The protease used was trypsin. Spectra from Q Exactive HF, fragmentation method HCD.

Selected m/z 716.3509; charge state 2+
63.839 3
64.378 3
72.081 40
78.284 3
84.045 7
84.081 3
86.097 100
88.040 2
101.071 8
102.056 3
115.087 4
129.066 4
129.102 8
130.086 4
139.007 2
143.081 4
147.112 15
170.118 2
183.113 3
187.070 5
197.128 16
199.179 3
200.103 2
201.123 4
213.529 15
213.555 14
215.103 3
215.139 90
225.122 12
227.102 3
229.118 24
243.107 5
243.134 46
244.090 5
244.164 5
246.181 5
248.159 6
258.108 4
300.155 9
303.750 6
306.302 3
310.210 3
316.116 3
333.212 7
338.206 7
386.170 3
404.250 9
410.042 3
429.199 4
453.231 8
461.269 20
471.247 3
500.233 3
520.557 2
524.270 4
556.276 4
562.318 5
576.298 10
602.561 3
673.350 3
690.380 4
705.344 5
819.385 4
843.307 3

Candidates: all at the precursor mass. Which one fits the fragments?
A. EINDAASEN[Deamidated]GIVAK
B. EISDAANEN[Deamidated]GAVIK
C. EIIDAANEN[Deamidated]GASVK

C fits best. The number of matched b and y ions is 2 for A, 2 for B and 10 for C.

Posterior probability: 99%
Ions assigned: Imm-L/I 86.097, a2 215.139, b2 243.134, Imm-V 72.081, internal-ID 229.118, y5 461.269, y1 147.112, b2-H2O 225.122, y6 576.298, internal-IDA 300.155, y4 404.250, y1-H2O 129.102, b4-H2O 453.231, internal-GA-CO 101.071, b3-H2O 338.206, Imm-E-H2O 84.045, y3 333.212, internal-NE 244.090, y7 705.344, internal-DA 187.070, y2 246.181, internal-DAA 258.108, y1-NH3 130.086, internal-AA-CO 115.087, internal-ID-CO 201.123, internal-AA 143.081, b5-H2O 524.270, y8 819.385, internal-GA 129.066, b4 471.247, Imm-K-NH3 84.081, a1 102.056, Imm-D 88.040